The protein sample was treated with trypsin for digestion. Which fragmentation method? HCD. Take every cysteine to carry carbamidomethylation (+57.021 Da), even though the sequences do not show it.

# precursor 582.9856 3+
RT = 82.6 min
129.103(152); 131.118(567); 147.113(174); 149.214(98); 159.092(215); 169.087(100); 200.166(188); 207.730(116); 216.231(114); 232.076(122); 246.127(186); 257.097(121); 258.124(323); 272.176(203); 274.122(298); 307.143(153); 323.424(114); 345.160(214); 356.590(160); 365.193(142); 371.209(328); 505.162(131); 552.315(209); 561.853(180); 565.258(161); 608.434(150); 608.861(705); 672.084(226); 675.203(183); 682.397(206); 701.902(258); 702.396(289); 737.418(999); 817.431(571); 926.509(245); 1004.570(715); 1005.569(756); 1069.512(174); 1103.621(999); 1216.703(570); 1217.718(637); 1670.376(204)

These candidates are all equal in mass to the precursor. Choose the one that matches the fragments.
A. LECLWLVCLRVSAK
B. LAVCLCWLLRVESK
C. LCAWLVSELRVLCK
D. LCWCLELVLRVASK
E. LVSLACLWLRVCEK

LCAWLVSELRVLCK (C).

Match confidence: confident
What each peak is: 737.418 (y12(2+)), 1103.621 (y9), 1005.569 (y8 13C), 1004.570 (y8), 608.861 (y10(2+)), 817.431 (y13(2+)), 1216.703 (y10), 371.209 (AWL internal), 258.124 (AW internal), 274.122 (b2), 701.902 (y11(2+)), 159.092 (imm W), 345.160 (b3), 552.315 (y9(2+)), 246.127 (a2), 147.113 (y1), 307.143 (y2), 129.103 (y1-H2O), 232.076 (CA internal)